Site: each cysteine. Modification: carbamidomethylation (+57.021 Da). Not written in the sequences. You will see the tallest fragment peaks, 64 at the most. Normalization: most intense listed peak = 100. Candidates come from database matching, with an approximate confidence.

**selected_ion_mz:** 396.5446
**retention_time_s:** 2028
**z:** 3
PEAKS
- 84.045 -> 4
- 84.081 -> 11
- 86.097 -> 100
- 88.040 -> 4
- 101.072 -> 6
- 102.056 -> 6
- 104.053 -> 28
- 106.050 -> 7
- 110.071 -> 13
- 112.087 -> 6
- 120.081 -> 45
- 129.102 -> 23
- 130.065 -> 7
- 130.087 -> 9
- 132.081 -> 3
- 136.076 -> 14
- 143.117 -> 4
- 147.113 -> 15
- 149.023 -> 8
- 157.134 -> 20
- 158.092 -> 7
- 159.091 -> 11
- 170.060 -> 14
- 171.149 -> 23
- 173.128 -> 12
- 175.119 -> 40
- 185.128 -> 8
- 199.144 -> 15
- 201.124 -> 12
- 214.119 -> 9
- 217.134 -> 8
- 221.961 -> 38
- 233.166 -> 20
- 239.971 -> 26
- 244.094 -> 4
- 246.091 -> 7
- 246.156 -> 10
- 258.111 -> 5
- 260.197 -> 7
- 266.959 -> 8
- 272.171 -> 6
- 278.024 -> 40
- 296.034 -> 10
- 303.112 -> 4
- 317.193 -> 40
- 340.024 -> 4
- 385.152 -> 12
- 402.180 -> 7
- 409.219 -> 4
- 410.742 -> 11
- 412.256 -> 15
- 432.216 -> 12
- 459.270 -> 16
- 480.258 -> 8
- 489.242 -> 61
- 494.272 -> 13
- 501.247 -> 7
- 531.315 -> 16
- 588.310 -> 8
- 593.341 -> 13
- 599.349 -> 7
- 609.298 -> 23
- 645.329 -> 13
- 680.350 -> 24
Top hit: VVVNMGVGDAAR (very strong, 99%)
PTMs: none | Explained intensity: 31% | Cleavages seen: 9 of 11 | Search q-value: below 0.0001 | Protein match: Large ribosomal subunit protein uL5 (rplE, Q0RRQ9) | Position in protein: 48-59 | Neutral mass: 1186.612 Da
Assigned peaks: 175.119 is y1 | 246.156 is y2 | 317.193 is y3 | 432.216 is y4 | 489.242 is y5 | 588.310 is y6 | 645.329 is y7 | 199.144 is b2 | 412.256 is b4 | 158.092 is y1-NH3 | 171.149 is a2 | 214.119 is GVG internal | 244.094 is GDA internal | 303.112 is NMG internal | 402.180 is VNMG internal | 88.040 is D immonium | 104.053 is M immonium | 112.087 is R-NH3 immonium

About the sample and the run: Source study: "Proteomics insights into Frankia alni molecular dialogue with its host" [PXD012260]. Source species: Frankia alni ACN14a. Proteolytic enzyme: trypsin. Source instrument: Q Exactive.